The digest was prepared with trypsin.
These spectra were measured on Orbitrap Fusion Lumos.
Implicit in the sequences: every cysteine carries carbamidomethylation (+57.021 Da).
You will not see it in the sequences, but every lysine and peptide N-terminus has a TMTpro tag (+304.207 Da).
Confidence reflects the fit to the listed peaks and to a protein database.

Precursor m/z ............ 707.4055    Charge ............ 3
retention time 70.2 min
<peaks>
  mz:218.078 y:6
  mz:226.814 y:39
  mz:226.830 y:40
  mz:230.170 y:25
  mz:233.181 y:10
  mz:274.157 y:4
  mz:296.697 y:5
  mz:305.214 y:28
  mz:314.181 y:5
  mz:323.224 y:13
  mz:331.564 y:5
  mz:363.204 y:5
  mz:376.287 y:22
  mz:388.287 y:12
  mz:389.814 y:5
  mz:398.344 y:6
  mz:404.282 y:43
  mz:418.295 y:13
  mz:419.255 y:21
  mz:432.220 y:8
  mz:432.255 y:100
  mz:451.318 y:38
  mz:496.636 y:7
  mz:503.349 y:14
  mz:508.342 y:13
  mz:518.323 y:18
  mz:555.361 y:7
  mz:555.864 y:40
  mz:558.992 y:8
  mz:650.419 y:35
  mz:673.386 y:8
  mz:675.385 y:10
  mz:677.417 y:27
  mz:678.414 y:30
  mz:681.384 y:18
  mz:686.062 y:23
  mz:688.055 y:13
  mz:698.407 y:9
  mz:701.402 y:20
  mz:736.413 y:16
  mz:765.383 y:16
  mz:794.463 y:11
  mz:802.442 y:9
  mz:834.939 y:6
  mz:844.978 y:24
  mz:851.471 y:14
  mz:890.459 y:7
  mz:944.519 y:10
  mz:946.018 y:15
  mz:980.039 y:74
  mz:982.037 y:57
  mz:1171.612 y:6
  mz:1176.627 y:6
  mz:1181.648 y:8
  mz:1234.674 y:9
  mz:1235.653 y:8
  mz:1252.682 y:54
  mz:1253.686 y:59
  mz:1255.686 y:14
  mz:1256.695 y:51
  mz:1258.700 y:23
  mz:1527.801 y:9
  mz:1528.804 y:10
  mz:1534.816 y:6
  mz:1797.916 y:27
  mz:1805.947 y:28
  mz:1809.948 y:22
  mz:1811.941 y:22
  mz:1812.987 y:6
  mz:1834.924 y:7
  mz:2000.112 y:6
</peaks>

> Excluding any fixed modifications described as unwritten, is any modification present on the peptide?
No modification to report.

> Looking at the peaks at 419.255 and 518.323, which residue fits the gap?
Observed 99.068, residue mass 99.068, matched to valine (V).

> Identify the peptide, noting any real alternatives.
NVYIKEAFDTGVR
Confidence in the match: 98%

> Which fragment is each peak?
432.26: y4
765.38: y7
851.47: y12^2
419.26: b1
518.32: b2
681.38: b3
794.46: b4
678.41: b6^2
844.98: b9^2
314.18: y3-NH3
701.40: precursor-H2O^3
305.21: whole tag